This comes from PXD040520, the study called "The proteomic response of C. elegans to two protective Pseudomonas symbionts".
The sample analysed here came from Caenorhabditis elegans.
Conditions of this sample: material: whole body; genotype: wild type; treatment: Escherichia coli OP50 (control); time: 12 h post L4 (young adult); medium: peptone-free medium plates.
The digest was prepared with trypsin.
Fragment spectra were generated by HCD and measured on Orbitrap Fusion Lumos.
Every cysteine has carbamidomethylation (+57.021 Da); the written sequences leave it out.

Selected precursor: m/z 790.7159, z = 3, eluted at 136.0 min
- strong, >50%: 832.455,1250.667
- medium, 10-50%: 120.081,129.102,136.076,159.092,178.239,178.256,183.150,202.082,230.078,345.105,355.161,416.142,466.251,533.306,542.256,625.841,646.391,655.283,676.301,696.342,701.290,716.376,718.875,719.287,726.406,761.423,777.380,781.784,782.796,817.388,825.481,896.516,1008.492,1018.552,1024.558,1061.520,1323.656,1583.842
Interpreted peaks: 1250.667 -> y11, 625.841 -> y11++, 159.092 -> immonium W, 726.406 -> y6, 230.078 -> b2, 1024.558 -> y9, 825.481 -> y7, 896.516 -> y8, 1583.842 -> y13, 355.161 -> int. PEQ, 120.081 -> immonium F, 466.251 -> y4, 345.105 -> b3, 718.875 -> y12++, 416.142 -> b4, 202.082 -> a2
Sequence: NDDAANSVFWPEQAVFLGHPR
Confidence: high, 99%
Other candidates: -
Mods: none
Calculated mass: 2369.1189 Da
Matched intensity: 47%
Backbone bonds with an ion: 11 of 20
Order taken from the database: N1-D2, A5-V8, P11-E12, F16-L17, G18-R21